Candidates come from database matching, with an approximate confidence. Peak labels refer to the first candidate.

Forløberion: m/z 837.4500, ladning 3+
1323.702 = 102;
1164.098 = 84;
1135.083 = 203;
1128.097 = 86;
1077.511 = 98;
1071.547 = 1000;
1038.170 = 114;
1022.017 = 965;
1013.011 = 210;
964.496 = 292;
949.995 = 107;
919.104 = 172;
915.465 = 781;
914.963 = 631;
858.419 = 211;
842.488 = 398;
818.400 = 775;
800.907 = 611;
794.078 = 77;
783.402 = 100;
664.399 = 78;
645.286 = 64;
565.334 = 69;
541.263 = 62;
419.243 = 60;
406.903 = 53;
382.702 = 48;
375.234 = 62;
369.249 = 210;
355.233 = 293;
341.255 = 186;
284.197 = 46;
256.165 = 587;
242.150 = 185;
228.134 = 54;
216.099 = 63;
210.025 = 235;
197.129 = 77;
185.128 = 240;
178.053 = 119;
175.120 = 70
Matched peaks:
175.120,y1
375.234,y3
818.400,y8
800.907,y15^2
858.419,y16^2
914.963,y17^2
964.496,y18^2
1022.017,y19^2
1071.547,y20^2
1128.097,y21^2
185.128,b2
256.165,b3
369.249,b4
1013.011,y19-H2O^2
565.334,b6-H2O
664.399,b7-H2O
341.255,a4
228.134,int. VQ
242.150,int. QI
284.197,int. AIV
355.233,int. AAIV
915.465,y17^2 iso1
Hits: {"LAAIVN(deam)VIDGNRVQIDGPSSDVTR": "90%"}
Molecular formula: C106H180N32O38 | Error: +5.8 ppm | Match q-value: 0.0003 | Species: Caenorhabditis elegans | Measured neutral mass: 2509.328 Da

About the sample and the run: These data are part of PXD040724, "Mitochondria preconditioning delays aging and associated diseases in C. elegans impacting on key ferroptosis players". The biological source of the sample is Caenorhabditis elegans. Sample conditions: material: whole worms; extract: tryptic digest of worm lysate. The digest was prepared with trypsin. Note that the instrument was Q Exactive.